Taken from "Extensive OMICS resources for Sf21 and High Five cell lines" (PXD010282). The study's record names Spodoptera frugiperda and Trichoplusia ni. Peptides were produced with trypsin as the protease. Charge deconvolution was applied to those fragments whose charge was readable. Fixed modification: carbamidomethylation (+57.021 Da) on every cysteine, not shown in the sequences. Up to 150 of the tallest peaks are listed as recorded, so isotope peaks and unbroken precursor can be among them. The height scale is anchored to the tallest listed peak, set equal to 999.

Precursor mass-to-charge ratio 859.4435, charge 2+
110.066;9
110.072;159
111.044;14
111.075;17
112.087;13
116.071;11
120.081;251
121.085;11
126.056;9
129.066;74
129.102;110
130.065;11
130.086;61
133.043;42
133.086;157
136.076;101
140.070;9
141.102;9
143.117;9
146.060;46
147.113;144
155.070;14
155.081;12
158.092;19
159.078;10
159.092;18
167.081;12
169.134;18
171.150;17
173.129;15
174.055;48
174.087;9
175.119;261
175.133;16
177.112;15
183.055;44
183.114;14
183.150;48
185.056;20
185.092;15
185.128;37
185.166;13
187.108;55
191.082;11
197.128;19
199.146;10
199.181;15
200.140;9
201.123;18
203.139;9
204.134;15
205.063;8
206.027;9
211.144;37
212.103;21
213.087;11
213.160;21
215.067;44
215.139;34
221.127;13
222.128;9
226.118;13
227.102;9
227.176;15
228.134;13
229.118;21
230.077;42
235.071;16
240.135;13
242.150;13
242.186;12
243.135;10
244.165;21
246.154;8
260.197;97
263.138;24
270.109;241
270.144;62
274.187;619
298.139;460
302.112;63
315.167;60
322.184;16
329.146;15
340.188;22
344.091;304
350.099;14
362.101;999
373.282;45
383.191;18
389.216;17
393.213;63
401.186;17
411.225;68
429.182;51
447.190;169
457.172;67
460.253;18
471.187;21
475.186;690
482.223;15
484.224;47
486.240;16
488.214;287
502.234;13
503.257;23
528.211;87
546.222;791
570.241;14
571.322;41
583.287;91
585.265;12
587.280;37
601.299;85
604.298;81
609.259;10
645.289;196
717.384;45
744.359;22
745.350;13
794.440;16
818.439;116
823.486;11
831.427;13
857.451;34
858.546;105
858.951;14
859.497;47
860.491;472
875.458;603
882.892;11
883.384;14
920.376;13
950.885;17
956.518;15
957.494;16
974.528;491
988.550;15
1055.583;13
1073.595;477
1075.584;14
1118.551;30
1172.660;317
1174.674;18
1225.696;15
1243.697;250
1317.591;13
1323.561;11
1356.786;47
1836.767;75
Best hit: (fo)-EGM(ox)IAVVVGTITNDVR - 90%
Modified residues: formylation on the N-terminus and oxidation on M3
Chemical formula: C72H124N20O26S
Monoisotopic mass: 1716.8716 Da
Precursor error: +0.5 ppm
Intensity explained: 58%
Neutral mass: 1716.872 Da
Order taken from the database: E1-G2, I11-T12
Assigned peaks:
* 362.101 = b3
* 546.222 = b5
* 475.186 = b4
* 274.187 = y2
* 875.458 = y8
* 974.528 = y9
* 1073.595 = y10
* 1172.660 = y11
* 344.091 = b3-H2O
* 175.119 = y1
* 1243.697 = y12
* 645.289 = b6
* 447.190 = a4
* 818.439 = y7
* 528.211 = b5-H2O
* 457.172 = b4-H2O
* 1356.786 = y13
* 717.384 = y6
* 215.067 = b2
* 230.077 = internal ND
* 587.280 = y5-NH3
* 185.128 = internal IA
* 215.139 = internal TI
* 857.451 = y8-H2O
* 503.257 = y4
* 744.359 = b7
* 158.092 = y1-NH3
* 197.128 = internal TI-H2O
* 171.150 = internal VV-CO
* 389.216 = y3
* 957.494 = y9-NH3
* 482.223 = b5-CH4SO
* 956.518 = y9-H2O
* 1225.696 = y12-H2O
* 329.146 = internal NDV
* 112.087 = Imm-R-NH3
* 1055.583 = y10-H2O
* 199.146 = internal VV
* 159.078 = internal GT
* 205.063 = internal GM(ox)